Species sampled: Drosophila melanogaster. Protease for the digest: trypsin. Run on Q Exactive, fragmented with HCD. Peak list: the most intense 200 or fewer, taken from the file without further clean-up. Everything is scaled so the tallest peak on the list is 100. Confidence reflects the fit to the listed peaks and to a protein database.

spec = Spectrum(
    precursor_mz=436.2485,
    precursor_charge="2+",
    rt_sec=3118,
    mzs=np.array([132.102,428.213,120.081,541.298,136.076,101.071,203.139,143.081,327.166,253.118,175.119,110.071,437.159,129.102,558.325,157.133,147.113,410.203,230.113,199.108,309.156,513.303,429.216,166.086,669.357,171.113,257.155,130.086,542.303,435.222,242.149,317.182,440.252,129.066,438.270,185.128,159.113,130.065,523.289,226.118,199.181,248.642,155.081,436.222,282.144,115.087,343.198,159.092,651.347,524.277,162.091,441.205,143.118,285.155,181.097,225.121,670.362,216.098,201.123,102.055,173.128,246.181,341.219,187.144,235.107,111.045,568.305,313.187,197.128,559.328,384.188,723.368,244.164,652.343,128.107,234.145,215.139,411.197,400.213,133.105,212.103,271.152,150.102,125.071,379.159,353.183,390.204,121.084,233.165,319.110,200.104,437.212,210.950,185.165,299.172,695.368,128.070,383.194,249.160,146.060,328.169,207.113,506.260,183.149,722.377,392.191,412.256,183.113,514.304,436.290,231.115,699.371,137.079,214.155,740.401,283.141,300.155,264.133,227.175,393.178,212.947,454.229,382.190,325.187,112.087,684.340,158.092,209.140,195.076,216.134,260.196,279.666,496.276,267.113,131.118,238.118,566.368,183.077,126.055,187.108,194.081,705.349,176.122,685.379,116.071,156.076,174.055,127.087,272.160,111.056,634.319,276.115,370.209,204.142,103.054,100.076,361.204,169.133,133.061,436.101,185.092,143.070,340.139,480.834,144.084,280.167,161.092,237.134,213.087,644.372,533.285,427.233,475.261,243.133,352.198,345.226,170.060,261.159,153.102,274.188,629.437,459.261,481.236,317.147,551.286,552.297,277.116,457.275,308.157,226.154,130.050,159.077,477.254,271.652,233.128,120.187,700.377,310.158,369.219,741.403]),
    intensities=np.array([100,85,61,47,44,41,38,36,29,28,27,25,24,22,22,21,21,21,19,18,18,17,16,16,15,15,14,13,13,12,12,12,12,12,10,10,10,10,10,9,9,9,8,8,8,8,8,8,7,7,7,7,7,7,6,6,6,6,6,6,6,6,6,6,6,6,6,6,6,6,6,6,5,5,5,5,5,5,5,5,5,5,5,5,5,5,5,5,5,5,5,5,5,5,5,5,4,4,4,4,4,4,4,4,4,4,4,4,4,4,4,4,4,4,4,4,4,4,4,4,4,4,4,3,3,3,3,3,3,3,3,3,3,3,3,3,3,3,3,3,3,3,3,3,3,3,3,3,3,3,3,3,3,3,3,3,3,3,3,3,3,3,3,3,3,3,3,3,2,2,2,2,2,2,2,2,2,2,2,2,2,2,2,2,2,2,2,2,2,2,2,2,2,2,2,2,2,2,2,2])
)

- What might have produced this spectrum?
  TPTQIQAL, confident, 98%

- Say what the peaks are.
  y1 132.102, b4 428.213, b5 541.298, immonium Q 101.071, y2 203.139, PTQ internal 327.166, b4-H2O 410.203, b2 199.108, PTQ-H2O internal 309.156, a5 513.303, b4 M+1 429.216, b6 669.357, a2 171.113, b5 M+1 542.303, PTQI internal 440.252, y2-H2O 185.128, b5-H2O 523.289, b3-H2O 282.144, TQI internal 343.198, b6-H2O 651.347, b2-H2O 181.097, b6 M+1 670.362, PTQIQ internal 568.305, y3-H2O 313.187, b7-NH3 723.368, y1 M+1 133.105, PTQ internal M+1 328.169, b7-H2O 722.377, a5 M+1 514.304, b7 740.401, b3 300.155, TQI-H2O internal 325.187, a3 272.160, QIQ internal 370.209, y2 M+1 204.142, PTQ-H2O internal M+1 310.158, b7 M+1 741.403

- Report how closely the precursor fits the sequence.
  The calculated m/z is 436.2478, so the error is +1.6 ppm.

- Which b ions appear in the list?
  b2, b3, b4, b5, b6 and b7.

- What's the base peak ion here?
  m/z 132.102: y1, the last residue (L), charge 1+.

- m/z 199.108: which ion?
  You are looking at b2 at m/z 199.108, which corresponds to the first 2 residues (TP), charge 1+.